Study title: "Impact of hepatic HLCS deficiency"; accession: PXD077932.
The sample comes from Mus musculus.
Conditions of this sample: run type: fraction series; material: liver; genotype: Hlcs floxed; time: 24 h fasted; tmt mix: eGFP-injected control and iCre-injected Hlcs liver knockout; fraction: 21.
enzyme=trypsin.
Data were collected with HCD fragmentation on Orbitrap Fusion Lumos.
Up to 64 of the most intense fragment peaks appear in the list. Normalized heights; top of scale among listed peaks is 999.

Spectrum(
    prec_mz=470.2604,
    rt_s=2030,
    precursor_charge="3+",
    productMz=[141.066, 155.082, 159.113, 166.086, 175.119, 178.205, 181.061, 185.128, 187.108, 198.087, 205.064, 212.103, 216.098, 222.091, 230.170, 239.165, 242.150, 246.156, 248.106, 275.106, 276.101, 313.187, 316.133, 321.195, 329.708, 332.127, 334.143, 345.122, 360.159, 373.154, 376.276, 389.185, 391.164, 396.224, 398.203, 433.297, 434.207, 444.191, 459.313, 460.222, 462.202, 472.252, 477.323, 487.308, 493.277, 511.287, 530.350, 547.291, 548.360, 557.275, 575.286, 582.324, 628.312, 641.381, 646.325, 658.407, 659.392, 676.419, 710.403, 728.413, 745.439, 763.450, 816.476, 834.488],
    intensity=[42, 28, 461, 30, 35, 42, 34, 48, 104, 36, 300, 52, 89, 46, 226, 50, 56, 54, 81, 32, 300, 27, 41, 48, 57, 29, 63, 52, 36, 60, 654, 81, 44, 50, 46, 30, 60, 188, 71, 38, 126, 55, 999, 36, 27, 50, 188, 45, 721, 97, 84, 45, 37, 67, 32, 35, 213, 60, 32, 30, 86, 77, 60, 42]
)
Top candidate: SVM(+15.99)GALASQATK(+229.16)
Match probability: 99%
Alternative assignments: n/a
Elemental formula: C56[13C]4H106N15[15N]O20S; Calculated mass: 1407.7595 Da; Explained intensity: 86%; Cleavages seen: 10 of 11; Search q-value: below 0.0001; Protein: 26S proteasome non-ATPase regulatory subunit 4 (Psmd4, O35226); Taxon: Mus musculus
Marked peaks: 477.323 y2, 548.360 y3, 376.276 y1, 159.113 a2, 205.064 internal M(+15.99)G, 276.101 internal M(+15.99)GA, 230.170 whole tag, 659.392 y4-NH3, 444.191 b5-H2O, 530.350 y3-H2O, 462.202 b5, 187.108 b2, 557.275 b6-H2O, 216.098 internal SQ, 745.439 y5-H2O, 575.286 b6, 389.185 internal M(+15.99)GAL, 763.450 y5, 459.313 y2-H2O, 334.143 b3, 373.154 b4-H2O, 434.207 a5, 816.476 y6-H2O, 676.419 y4, 329.708 y4-H2O^2+, 242.150 internal GAL, 511.287 b6-CH4SO, 239.165 y2^2+, 185.128 internal AL, 398.203 b5-CH4SO, 547.291 a6, 582.324 b7-CH4SO, 391.164 b4, 834.488 y6, 316.133 b3-H2O, 628.312 b7-H2O, 198.087 internal SQ-H2O, 658.407 y4-H2O, 646.325 b7, 313.187 internal GALA